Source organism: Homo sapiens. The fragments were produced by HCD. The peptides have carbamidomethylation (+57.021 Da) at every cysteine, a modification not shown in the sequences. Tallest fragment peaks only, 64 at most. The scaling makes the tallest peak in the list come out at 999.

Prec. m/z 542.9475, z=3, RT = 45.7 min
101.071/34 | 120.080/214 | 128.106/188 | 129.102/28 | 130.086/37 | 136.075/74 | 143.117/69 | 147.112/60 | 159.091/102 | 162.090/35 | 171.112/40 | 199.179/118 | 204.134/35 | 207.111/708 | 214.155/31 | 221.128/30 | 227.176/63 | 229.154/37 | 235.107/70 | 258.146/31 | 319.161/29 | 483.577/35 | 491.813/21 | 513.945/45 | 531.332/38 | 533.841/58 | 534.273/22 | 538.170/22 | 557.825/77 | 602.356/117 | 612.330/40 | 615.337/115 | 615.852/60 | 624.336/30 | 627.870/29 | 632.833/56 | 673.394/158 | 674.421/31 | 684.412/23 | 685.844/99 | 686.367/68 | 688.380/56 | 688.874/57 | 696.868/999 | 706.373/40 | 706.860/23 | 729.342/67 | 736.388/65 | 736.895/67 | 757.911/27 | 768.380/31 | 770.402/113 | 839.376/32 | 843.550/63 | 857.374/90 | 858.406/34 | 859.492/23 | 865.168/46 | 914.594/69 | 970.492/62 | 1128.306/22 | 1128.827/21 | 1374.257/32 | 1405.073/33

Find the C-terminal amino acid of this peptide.
It is lysine (K).

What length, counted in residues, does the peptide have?
13 residues.

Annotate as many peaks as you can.
696.868 is y11²⁺ | 207.111 is a2 | 120.080 is immonium F | 673.394 is y6 | 602.356 is y5 | 615.337 is y10²⁺ | 770.402 is y12²⁺ | 159.091 is immonium W | 557.825 is y9²⁺ | 136.075 is immonium Y | 235.107 is b2 | 147.112 is y1 | 531.332 is y4 | 130.086 is y1-NH3 | 768.380 is b6 | 129.102 is y1-H2O | 859.492 is y7

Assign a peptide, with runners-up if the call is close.
1. SFYDRVWAAIRDK (99%)

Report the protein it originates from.
Glucosidase 2 subunit beta (PRKCSH, P14314), residues 267 to 279.

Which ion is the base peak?
The identity of the m/z 696.868 peak is y11²⁺: the last 11 residues (YDRVWAAIRDK), charge 2+.

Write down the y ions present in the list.
y1, y4, y5, y6, y7, y9, y10, y11 and y12.